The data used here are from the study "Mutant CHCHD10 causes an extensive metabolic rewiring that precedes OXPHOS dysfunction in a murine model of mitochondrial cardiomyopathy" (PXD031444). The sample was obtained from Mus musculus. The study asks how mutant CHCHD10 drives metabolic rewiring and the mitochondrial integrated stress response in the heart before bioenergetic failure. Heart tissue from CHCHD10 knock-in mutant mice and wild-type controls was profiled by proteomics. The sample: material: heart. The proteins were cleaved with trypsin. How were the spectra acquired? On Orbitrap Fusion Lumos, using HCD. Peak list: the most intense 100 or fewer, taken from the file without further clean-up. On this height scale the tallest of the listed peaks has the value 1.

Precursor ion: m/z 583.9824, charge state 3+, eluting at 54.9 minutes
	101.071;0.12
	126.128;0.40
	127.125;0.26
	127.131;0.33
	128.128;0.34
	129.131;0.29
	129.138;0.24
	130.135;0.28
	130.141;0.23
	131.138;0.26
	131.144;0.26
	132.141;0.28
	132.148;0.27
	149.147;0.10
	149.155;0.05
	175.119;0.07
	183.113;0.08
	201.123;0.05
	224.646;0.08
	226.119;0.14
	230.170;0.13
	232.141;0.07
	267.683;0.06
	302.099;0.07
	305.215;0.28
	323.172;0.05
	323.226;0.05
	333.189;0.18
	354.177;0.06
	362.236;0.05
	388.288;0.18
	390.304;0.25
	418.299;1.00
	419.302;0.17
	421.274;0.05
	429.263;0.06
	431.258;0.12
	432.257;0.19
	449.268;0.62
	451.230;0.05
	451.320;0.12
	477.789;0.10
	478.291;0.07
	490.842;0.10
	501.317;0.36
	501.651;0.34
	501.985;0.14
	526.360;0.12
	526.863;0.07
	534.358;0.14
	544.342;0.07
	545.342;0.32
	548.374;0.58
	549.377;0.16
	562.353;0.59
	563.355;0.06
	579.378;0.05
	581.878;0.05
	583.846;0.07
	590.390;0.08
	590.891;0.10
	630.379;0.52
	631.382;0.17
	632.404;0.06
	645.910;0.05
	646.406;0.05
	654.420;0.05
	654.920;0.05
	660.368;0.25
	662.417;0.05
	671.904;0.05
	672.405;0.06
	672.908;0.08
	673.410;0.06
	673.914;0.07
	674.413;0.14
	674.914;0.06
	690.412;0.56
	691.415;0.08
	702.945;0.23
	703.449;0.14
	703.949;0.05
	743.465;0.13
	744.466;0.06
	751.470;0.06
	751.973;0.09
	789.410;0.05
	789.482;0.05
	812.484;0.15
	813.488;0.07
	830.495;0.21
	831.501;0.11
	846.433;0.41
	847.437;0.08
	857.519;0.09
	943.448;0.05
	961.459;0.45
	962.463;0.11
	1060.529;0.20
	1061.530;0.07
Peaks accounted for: y1 at 175.12 | y2 at 232.14 | y3 at 333.19 | y4 at 432.26 | y5 at 545.34 | y6 at 660.37 | y7 at 789.41 | y8 at 846.43 | y9 at 961.46 | y10 at 1060.53 | b1 at 362.24 | b2 at 449.27 | b3 at 562.35 | b4 at 690.41 | b5 at 789.48 | y9-H2O at 943.45 | b2-H2O at 431.26 | b3-H2O at 544.34 | b4-H2O at 672.41 | a2 at 421.27 | a3 at 534.36 | a4 at 662.42 | int DGE at 302.10 | immonium Q at 101.07 | intact tag at 305.22 | tag reporter at 126.13 | tag reporter at 127.13 | tag reporter at 127.13 | tag reporter at 128.13 | tag reporter at 129.13 | tag reporter at 129.14 | tag reporter at 130.14 | tag reporter at 130.14 | tag reporter at 131.14 | tag reporter at 131.14 | tag reporter at 132.14 | tag reporter at 132.15 | b3 isotope at 563.36 | b4 isotope at 691.42 | y8 isotope at 847.44 | y9 isotope at 962.46 | y10 isotope at 1061.53
Possible identities:
- [+304.2071]-GSIQVDGEDLVTGR 0.99
Calculated monoisotopic mass: 1748.9229 Da
Precursor mass error: +1.4 ppm
Share of listed intensity explained: 53%
Cleavages seen: 13 of 13
Species: Mus musculus
Residues whose order the peaks leave open: none